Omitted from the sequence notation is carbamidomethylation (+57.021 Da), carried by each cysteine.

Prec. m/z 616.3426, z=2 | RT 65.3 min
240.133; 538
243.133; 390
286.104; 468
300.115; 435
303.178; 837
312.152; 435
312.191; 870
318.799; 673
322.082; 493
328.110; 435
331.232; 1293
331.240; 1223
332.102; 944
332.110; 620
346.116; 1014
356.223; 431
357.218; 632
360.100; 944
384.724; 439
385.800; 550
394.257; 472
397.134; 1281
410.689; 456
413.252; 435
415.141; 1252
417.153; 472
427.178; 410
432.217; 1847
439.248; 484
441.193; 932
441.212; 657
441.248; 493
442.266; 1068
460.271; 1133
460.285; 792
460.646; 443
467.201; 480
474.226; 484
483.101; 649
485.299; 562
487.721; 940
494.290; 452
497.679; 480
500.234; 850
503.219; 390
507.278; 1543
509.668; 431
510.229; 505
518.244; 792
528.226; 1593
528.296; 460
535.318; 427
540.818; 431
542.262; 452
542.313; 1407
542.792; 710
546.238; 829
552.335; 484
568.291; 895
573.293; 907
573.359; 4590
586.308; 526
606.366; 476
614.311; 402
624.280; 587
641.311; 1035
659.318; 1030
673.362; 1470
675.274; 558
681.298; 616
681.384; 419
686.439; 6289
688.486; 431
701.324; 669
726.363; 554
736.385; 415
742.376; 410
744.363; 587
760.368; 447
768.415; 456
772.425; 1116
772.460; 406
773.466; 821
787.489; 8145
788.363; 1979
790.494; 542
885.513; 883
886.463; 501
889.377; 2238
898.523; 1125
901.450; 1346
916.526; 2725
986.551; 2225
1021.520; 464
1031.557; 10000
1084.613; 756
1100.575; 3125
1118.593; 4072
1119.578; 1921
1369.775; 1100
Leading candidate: LSDETLLEIAK (confidence 99%)
Chemical formula: C54H94N12O20; Monoisotopic mass: 1230.6707 Da; Matched intensity: 47%; Backbone bonds with an ion: 8 of 10; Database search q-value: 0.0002; Organism: Bos taurus; Precursor neutral mass: 1230.671 Da
Annotation:
* 243.133 = internal-LE
* 331.232 = y_3
* 427.178 = b_4-H2O
* 442.266 = y_4-H2O
* 460.271 = y_4
* 507.278 = y_9-H2O^2
* 518.244 = a_5
* 528.226 = b_5-H2O
* 546.238 = b_5
* 573.359 = y_5
* 641.311 = b_6-H2O
* 659.318 = b_6
* 686.439 = y_6
* 787.489 = y_7
* 898.523 = y_8-H2O
* 901.450 = b_8
* 916.526 = y_8
* 1031.557 = y_9
* 1100.575 = y_10-H2O
* 1118.593 = y_10

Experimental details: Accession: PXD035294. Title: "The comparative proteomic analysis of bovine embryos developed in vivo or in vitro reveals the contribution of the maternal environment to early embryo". Organism of origin: Bos taurus. The digesting enzyme was trypsin. The mass spectrometer used for acquisition was timsTOF.